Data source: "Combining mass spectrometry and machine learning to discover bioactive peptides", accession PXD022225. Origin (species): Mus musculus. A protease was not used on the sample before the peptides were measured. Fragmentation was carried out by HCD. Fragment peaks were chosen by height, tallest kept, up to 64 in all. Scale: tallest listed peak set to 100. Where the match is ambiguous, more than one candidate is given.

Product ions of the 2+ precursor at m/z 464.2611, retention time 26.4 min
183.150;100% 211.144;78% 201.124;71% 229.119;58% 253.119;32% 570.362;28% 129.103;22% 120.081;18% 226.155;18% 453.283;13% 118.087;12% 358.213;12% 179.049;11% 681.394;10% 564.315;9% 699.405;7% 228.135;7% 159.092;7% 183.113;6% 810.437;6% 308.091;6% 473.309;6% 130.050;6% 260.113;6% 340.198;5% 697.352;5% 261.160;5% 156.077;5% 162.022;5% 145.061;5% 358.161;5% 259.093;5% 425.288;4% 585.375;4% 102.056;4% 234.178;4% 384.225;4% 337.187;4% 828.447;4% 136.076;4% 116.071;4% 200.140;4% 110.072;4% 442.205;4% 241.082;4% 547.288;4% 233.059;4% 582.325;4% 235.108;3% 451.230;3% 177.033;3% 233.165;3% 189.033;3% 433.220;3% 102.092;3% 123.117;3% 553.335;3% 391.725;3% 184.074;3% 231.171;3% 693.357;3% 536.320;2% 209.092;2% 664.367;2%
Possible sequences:
  VEEPKNLV: 0.99
Modifications: none
Formula: C41H70N10O14
Share of listed intensity explained: 35%
Bond coverage: 6 of 7
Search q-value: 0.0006
Source protein: Albumin (Alb, P07724)
Residues: 405-412
Measured neutral mass: 926.508 Da
Ion assignments: E immonium 102.056 | y1 118.087 | a2 201.124 | b2 229.119 | y2 231.171 | PKN internal 340.198 | b3 358.161 | PKNL internal 453.283 | y4 473.309 | y5-NH3 553.335 | y5 570.362 | y6-H2O 681.394 | b6 697.352 | y6 699.405 | b7 810.437 | y7 828.447